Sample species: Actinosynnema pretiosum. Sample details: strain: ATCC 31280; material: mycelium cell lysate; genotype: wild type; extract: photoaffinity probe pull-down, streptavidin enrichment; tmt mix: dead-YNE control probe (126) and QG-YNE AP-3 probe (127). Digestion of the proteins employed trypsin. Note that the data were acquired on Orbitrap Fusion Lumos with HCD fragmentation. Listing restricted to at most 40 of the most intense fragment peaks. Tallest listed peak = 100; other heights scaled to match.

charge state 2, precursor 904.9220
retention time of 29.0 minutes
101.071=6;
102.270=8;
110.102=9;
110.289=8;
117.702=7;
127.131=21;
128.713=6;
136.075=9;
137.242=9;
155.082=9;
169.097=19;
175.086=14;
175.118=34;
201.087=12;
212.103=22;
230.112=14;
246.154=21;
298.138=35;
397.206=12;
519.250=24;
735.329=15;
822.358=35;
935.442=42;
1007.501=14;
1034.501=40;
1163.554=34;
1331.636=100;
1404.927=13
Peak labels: 175.12 -> y1, 519.25 -> y4, 735.33 -> y6, 822.36 -> y7, 935.44 -> y8, 1034.50 -> y9, 1163.55 -> y10, 1331.64 -> y12, 230.11 -> b3, 155.08 -> b2-H2O, 212.10 -> b3-H2O, 169.10 -> internal PA, 201.09 -> internal AE, 298.14 -> internal PAE, 397.21 -> internal PAEV, 101.07 -> Q immonium
Peptide: ATGM[Oxidation]TPAEVLSSESQER (confidence 99%)
Modified residues: oxidation on M4
Chemical formula: C72H121N21O31S
Backbone bonds with an ion: 9 of 16
Source protein: Phosphoribosylformylglycinamidine synthase subunit PurL (purL, A0AA45R244)
Taxon: Actinosynnema pretiosum
Measured neutral mass: 1807.829 Da